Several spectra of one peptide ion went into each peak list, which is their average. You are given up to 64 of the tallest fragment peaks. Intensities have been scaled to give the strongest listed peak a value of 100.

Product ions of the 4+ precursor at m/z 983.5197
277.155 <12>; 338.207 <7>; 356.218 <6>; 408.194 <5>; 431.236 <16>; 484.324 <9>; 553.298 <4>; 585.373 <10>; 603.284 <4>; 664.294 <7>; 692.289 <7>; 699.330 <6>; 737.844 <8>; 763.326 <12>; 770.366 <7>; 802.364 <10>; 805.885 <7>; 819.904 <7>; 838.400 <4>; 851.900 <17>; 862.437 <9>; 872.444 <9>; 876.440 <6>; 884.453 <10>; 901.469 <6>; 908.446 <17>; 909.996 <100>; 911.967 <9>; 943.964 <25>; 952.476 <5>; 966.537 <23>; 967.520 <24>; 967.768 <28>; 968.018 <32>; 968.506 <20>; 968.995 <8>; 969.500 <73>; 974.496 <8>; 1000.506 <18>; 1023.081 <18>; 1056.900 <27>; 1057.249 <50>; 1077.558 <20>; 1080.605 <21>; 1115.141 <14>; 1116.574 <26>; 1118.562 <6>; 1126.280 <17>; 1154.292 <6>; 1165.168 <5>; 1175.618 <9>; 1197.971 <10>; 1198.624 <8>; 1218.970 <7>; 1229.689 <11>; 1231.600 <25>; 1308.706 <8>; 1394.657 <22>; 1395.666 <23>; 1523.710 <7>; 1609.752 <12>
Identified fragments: 431.24: y3 | 603.28: y5 | 884.45: y8 | 910.00: y17++ | 966.54: y18++ | 1023.08: y19++ | 1115.14: y21++ | 1080.61: y30+++ | 1126.28: y31+++ | 1218.97: y33+++ | 277.16: b2 | 408.19: b3 | 692.29: b5 | 763.33: b6 | 737.84: b12++ | 802.36: b13++ | 851.90: b14++ | 908.45: b15++ | 943.96: b16++ | 1000.51: b17++ | 901.47: y17-NH3++ | 699.33: b6-CH4SO | 664.29: a5 | 967.52: precursor-CH4SO++++ | 967.77: precursor-CH4SO++++ M+1 | 968.02: precursor-CH4SO++++ M+2
Likeliest peptide: YIMM(ox)HAPTERLDEVIALLPGAERPTILPLAGDQQR [75%] or YIM(ox)MHAPTERLDEVIALLPGAERPTILPLAGDQQR [15%]
Organism: Escherichia coli

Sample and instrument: Origin (species): Escherichia coli. Fragmented using HCD.